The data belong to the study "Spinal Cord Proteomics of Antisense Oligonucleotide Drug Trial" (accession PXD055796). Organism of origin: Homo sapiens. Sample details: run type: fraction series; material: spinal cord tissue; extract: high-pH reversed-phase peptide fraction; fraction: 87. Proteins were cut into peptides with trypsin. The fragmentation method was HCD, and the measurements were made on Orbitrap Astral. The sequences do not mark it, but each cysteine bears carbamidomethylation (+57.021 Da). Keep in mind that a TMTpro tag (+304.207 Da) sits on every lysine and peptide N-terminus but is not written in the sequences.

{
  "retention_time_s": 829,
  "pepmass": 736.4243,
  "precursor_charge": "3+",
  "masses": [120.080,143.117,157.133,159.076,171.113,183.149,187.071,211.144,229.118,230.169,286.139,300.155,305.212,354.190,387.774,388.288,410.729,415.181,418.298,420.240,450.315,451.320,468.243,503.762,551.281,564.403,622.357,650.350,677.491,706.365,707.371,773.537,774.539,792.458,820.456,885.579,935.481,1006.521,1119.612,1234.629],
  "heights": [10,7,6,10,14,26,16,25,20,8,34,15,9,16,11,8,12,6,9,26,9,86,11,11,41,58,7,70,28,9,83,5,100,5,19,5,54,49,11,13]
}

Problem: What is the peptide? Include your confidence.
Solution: DMVGLDALDAQPLLK, confident

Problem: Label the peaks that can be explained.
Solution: y1 451.320, y2 564.403, y3 677.491, y4 774.539, y4++ 387.774, b1 420.240, b2 551.281, b3 650.350, b4 707.371, b5 820.456, b6 935.481, b7 1006.521, b8 1119.612, b9 1234.629, y5-NH3 885.579, a3 622.357, a5 792.458, int GL-CO 143.117, int DA-CO 159.076, int GL 171.113, int PL-CO 183.149, int DA 187.071, int PL 211.144, int LD 229.118, int GLD 286.139, int LDA 300.155, int DALD 415.181, tag ion 305.212

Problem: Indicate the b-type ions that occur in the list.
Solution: b1, b2, b3, b4, b5, b6, b7, b8 and b9.

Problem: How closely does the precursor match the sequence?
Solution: The computed m/z is 736.4249; the error is therefore -0.8 ppm.

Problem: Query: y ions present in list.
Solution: y1, y2, y3 and y4.

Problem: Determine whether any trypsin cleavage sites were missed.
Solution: None.